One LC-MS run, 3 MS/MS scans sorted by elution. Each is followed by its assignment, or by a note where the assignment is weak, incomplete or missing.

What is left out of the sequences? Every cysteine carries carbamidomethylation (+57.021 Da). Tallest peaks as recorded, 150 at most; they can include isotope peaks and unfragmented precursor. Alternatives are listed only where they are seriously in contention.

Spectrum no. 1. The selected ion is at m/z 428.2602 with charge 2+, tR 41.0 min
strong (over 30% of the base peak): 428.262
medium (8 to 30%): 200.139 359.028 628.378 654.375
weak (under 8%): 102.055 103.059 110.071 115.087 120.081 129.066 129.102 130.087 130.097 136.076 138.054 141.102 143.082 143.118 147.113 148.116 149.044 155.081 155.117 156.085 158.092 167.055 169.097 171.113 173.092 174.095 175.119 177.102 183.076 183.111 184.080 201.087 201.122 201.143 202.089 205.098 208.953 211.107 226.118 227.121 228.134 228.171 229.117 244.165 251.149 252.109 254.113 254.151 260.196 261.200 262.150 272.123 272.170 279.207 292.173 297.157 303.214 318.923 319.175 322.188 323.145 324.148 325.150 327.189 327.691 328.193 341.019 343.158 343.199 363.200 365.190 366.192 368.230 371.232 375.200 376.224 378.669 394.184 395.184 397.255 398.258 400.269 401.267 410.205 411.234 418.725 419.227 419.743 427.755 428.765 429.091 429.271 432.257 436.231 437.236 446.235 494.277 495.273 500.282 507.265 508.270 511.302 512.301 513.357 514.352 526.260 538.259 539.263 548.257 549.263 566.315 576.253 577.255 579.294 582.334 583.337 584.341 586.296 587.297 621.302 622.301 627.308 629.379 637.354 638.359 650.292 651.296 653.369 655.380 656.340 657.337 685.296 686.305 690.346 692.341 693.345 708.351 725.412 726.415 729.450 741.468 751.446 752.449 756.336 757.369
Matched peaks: y1 +K = 147.11; y2 +R = 303.21; y3 +P = 400.27; y4 +I = 513.36; y5 +D = 628.38; y6 +L = 741.47; y6^2 = 371.23; b2 +NL = 228.13; b3 +D = 343.16; y1-H2O = 129.10; y1-NH3 = 130.09; b2-NH3 = 211.11; a2 = 200.14; prec-NH3^2 = 419.74; y1 13C = 148.12; a2 13C = 201.14; y5 13C = 629.38
Candidates, best first:
#1 NLDIPRK: very likely
Precursor mass error: +9.9 ppm
Precursor neutral mass: 854.506 Da

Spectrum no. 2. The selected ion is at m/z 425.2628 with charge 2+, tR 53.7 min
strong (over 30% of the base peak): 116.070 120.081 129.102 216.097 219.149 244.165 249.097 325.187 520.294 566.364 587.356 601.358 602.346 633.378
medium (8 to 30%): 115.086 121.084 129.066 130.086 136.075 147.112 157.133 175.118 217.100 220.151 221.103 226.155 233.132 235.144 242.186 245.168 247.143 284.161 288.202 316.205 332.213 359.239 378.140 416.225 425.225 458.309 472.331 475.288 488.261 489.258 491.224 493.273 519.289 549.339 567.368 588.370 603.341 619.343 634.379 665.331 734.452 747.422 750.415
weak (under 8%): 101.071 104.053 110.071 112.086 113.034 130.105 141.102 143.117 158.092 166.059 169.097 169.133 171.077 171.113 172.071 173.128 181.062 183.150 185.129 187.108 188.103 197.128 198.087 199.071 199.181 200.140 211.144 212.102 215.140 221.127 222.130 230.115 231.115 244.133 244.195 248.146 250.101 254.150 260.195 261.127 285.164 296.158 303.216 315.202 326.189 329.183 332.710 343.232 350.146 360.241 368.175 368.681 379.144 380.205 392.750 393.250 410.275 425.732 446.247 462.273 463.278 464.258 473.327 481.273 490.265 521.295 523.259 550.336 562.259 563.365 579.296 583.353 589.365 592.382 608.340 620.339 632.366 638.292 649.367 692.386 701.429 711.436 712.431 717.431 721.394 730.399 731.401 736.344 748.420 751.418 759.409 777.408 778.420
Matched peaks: no assignments
Candidates, best first: no peptide assigned
Precursor neutral mass: 848.511 Da

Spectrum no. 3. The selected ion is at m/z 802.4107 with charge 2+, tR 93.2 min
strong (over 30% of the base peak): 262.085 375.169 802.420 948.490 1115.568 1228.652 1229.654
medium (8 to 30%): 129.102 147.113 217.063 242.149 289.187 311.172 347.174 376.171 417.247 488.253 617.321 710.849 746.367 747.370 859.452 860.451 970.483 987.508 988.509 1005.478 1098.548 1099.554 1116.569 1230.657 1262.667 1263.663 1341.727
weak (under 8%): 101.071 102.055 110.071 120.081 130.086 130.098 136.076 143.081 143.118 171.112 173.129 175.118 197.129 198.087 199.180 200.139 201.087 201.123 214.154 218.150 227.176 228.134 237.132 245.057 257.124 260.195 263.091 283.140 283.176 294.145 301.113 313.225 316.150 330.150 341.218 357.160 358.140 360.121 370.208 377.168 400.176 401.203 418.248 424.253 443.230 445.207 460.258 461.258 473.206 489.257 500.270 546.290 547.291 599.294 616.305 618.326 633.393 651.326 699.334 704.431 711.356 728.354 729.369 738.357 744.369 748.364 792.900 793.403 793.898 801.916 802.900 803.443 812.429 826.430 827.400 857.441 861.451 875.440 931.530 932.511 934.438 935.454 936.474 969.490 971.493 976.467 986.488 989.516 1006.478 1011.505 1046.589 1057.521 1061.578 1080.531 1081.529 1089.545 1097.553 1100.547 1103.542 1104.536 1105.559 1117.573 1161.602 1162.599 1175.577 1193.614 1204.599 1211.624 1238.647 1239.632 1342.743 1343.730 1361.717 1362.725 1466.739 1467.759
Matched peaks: y1 +K = 147.11; y2 +A = 218.15; y3 +A = 289.19; y4 +Q = 417.25; y5 +E = 546.29; y6 +A = 617.32; y7 +E = 746.37; y8 +L = 859.45; y9 +Q = 987.51; y10 +Q = 1115.57; y11 +I = 1228.65; y12 +I = 1341.73; b2 +M[Oxidation]N = 262.09; b3 +I = 375.17; b4 +I = 488.25; b5 +Q = 616.31; b6 +Q = 744.37; b8 +LE = 986.49; y1-H2O = 129.10; y1-NH3 = 130.09; y2-H2O = 200.14; y2-NH3 = 201.12; y7-H2O = 728.35; y9-H2O = 969.49; y9-NH3 = 970.48; y10-H2O = 1097.55; y10-NH3 = 1098.55; y11-NH3 = 1211.62; b2-CH4SO = 198.09; b2-NH3 = 245.06; b3-CH4SO = 311.17; b3-H2O = 357.16; b3-NH3 = 358.14; b4-CH4SO = 424.25; a3 = 347.17; a4 = 460.26; prec-H2O^2 = 792.90; prec-NH3^2 = 793.40; internal II-CO = 199.18; internal EA = 201.09; internal II = 227.18; internal NI = 228.13; internal QQ = 257.12; internal IQQ = 370.21; immonium Q = 101.07; immonium E = 102.06; b2 13C = 263.09; b3 13C = 376.17; y4 13C = 418.25; a4 13C = 461.26; b4 13C = 489.26; y5 13C = 547.29; y6 13C = 618.33; y7 13C = 747.37; prec-NH3^2 13C = 793.90; y8 13C = 860.45; y8 13C2 = 861.45; y9-NH3 13C = 971.49; y9 13C = 988.51; y9 13C2 = 989.52; y10-NH3 13C = 1099.55; y10 13C = 1116.57; y10 13C2 = 1117.57; y11 13C = 1229.65; y11 13C2 = 1230.66
Candidates, best first:
#1 M[Oxidation]NIIQQLEAEQAAK with an M+1 precursor: very likely
Precursor neutral mass: 1602.807 Da (M+1 peak)
Probable co-eluting peptide: AAVVTDENVAPLYLK (2+), giving b2 = 143.08; b3 = 242.15; y2 = 260.20; b4 = 341.22; y5 = 633.39; y6 = 704.43; y9 = 1046.59; y11 = 1262.67

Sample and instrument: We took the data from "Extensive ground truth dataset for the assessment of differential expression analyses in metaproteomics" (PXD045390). The sample was digested using trypsin. How were the spectra acquired? On Orbitrap Exploris 480, using HCD.